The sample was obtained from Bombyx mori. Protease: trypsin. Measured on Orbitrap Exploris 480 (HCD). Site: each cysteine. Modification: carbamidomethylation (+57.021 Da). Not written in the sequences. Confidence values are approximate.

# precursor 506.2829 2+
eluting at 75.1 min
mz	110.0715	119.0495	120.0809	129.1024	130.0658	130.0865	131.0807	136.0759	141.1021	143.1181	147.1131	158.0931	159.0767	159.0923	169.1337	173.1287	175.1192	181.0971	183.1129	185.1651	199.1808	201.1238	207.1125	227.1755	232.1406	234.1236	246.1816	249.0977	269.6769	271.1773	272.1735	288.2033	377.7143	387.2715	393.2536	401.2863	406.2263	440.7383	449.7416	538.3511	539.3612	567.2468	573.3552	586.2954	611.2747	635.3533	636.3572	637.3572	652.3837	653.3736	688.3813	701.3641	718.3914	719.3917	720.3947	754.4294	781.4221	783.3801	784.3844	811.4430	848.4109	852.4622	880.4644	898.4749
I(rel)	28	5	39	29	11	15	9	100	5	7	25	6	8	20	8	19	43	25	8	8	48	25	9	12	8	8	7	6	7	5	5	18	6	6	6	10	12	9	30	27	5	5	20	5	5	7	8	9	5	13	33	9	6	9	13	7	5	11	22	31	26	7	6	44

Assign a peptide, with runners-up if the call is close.
* ISHASDLLR | fairly confident

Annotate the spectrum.
* 175.1192 = y(1) +R
* 288.2033 = y(2) +L
* 401.2863 = y(3) +L
* 811.4430 = y(7)
* 406.2263 = y(7)²⁺
* 898.4749 = y(8) +S
* 449.7416 = y(8)²⁺
* 201.1238 = b(2) +IS
* 611.2747 = b(6)
* 158.0931 = y(1)-NH3
* 271.1773 = y(2)-NH3
* 880.4644 = y(8)-H2O
* 440.7383 = y(8)-H2O²⁺
* 183.1129 = b(2)-H2O
* 173.1287 = a(2)
* 110.0715 = immonium H
Further peaks fit a co-eluting peptide: YCDWVLR/2 at m/z 506.24, with y(3) 387.2715, y(4) 573.3552, y(5) 688.3813, y(6) 848.4109